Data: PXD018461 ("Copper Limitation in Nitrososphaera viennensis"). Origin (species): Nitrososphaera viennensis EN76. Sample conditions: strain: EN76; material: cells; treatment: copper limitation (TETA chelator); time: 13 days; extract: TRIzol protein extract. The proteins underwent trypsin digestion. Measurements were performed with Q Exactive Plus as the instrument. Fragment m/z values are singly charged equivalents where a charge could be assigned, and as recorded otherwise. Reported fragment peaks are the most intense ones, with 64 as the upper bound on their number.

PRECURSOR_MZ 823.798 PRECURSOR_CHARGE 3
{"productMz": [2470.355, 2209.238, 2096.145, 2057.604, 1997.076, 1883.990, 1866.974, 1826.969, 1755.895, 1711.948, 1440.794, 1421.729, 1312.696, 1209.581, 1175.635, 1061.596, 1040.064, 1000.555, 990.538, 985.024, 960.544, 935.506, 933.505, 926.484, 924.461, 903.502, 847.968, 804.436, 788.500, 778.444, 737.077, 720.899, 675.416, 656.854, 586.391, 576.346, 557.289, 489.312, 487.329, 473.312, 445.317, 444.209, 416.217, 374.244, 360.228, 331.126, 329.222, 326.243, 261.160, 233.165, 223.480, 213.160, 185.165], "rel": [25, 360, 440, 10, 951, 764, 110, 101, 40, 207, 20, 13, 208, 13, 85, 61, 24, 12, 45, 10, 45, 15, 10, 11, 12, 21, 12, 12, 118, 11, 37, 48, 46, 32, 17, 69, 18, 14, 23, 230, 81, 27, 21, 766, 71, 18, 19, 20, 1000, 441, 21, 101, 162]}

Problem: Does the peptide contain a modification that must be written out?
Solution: None.

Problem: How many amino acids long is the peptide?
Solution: 23 residues long.

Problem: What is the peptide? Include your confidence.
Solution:
- LFLVIGDTGIKHNTGDLVSSVRK [almost certain]

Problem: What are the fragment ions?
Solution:
261.160	b2
1997.076	y19
374.244	b3
1883.990	y18
233.165	a2
2096.145	y20
2209.238	y21
473.312	b4
1312.696	y12
1711.948	y16
185.165	int(LV-CO)
788.500	y7
1866.974	y18-NH3
213.160	int(LV)
1826.969	y17
1175.635	y11
445.317	a4
360.228	int(FLV)
576.346	y5
1061.596	y10
720.899	y13 2+
675.416	y6
990.538	y19-NH3 2+
960.544	y9
737.077	y21 3+
656.854	y12 2+
1040.064	y20-NH3 2+
1440.794	y13
326.243	int(LVI)
331.126	int(GDTG)
586.391	b5
489.312	y4
847.968	y16-NH3 2+